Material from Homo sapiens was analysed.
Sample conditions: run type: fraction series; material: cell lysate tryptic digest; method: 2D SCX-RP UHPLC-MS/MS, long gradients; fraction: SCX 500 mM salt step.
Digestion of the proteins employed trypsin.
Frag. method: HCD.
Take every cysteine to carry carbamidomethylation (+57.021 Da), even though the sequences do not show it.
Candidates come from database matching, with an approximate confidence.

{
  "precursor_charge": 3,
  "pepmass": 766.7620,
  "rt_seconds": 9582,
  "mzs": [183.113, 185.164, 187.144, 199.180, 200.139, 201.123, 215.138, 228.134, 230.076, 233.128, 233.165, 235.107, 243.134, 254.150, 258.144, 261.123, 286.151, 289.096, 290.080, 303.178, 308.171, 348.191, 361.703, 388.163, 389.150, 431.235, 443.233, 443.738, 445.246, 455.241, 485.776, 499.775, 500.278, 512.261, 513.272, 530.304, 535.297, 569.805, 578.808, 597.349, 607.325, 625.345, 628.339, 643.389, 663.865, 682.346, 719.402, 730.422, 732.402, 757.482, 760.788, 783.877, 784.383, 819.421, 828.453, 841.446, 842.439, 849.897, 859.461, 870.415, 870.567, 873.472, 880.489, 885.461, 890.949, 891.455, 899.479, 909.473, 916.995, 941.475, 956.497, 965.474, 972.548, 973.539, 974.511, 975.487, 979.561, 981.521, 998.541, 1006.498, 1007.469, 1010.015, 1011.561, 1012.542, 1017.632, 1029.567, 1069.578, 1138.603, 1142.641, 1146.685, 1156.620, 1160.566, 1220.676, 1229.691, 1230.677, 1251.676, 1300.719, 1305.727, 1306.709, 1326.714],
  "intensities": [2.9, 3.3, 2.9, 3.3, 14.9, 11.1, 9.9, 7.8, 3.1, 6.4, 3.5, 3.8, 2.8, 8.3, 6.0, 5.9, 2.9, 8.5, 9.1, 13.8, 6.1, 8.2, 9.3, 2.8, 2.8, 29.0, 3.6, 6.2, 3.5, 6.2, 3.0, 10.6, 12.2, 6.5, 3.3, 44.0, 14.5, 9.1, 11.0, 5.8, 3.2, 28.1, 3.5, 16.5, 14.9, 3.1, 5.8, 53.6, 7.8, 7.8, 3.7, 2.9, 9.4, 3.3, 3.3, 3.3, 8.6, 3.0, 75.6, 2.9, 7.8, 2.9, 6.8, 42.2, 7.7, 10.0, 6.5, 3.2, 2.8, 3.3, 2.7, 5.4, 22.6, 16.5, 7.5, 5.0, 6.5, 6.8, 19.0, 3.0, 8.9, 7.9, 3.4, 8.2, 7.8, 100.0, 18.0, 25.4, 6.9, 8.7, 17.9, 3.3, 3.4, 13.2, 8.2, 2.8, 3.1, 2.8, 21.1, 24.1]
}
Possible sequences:
* AVHFGLPYLASLGIQ[Deamidated]SLVQQR (prob. 0.99)
Chemical formula: C106H168N28O29; Calculated monoisotopic mass: 2297.2532 Da; Precursor error: +4.8 ppm; Share of listed intensity explained: 73%; From protein: Anaphase-promoting complex subunit 5 (ANAPC5, Q9UJX4); Residues: 368-388; Order not fixed by the main ion series: A1-H3, Q20-R21
Ions assigned: 303.178 is y(2); 431.235 is y(3); 530.304 is y(4); 643.389 is y(5); 730.422 is y(6); 859.461 is y(7); 972.548 is y(8); 1029.567 is y(9); 1142.641 is y(10); 1229.691 is y(11); 1300.719 is y(12); 308.171 is b(3); 455.241 is b(4); 512.261 is b(5); 625.345 is b(6); 361.703 is b(7) 2+; 885.461 is b(8); 443.233 is b(8) 2+; 998.541 is b(9); 499.775 is b(9) 2+; 1069.578 is b(10); 535.297 is b(10) 2+; 1156.620 is b(11); 578.808 is b(11) 2+; 1326.714 is b(13); 663.865 is b(13) 2+; 828.453 is b(16) 2+; 286.151 is y(2)-NH3; 513.272 is y(4)-NH3; 841.446 is y(7)-H2O; 842.439 is y(7)-NH3; 1011.561 is y(9)-H2O; 1012.542 is y(9)-NH3; 1138.603 is b(11)-H2O; 569.805 is b(11)-H2O 2+; 1251.676 is b(12)-H2O; 597.349 is a(6); 183.113 is internal SL-H2O; 200.139 is internal VQ-CO; 201.123 is internal SL; 215.138 is internal IQ[Deamidated]-CO; 228.134 is internal VQ; 233.128 is internal PY-CO; 243.134 is internal IQ[Deamidated]; 258.144 is internal SLG; 261.123 is internal PY; 348.191 is internal YLA; 445.246 is internal PYLA; 500.278 is b(9) 2+ M+1